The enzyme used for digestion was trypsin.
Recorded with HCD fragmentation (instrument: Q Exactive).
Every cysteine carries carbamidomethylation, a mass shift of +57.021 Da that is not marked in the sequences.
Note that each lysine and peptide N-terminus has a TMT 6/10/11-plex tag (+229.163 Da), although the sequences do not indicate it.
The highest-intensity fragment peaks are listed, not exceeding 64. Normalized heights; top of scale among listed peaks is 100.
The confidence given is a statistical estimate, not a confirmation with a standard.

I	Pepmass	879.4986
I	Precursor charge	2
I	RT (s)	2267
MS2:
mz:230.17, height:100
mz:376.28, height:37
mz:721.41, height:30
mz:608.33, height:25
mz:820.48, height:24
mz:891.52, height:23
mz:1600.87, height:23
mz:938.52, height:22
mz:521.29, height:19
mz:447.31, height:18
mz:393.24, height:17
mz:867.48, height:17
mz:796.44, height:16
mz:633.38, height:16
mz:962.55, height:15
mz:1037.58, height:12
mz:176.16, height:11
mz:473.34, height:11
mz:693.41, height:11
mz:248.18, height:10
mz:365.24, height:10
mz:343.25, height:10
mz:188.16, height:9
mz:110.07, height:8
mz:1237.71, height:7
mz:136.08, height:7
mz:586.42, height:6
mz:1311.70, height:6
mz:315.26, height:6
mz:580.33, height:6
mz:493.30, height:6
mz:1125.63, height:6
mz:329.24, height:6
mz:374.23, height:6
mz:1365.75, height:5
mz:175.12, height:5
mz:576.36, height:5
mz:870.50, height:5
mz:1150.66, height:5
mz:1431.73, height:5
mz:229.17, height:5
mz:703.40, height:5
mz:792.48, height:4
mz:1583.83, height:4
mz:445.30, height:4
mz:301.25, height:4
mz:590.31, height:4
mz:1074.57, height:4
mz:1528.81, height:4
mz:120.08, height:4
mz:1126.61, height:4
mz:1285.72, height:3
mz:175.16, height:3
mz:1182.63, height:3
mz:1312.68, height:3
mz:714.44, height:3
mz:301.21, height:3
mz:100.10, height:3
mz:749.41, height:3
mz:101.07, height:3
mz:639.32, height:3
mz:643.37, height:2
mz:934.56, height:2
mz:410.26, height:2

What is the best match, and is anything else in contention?
YQSLVAAYGEAK - 99%

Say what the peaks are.
101.07 [Imm-Q] | 136.08 [Imm-Y] | 230.17 [tag ion] | 365.24 [a1] | 376.28 [y1] | 393.24 [b1] | 447.31 [y2] | 493.30 [a2] | 521.29 [b2] | 576.36 [y3] | 580.33 [a3] | 590.31 [b3-H2O] | 608.33 [b3] | 633.38 [y4] | 693.41 [a4] | 703.40 [b4-H2O] | 721.41 [b4] | 792.48 [a5] | 796.44 [y5] | 820.48 [b5] | 867.48 [y6] | 870.50 [precursor-H2O²⁺] | 891.52 [b6] | 934.56 [a7] | 938.52 [y7] | 962.55 [b7] | 1037.58 [y8] | 1125.63 [b8] | 1150.66 [y9] | 1182.63 [b9] | 1237.71 [y10] | 1365.75 [y11]

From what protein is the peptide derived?
Myomesin-2 (MYOM2, P54296), residues 89 to 100.

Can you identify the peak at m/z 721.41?
m/z 721.41 is identified as b4, representing the first 4 residues (YQSL), charge 1+.

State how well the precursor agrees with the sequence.
The error is +3.5 ppm, given a calculated m/z of 879.4955.

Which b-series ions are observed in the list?
b1, b2, b3, b4, b5, b6, b7, b8 and b9.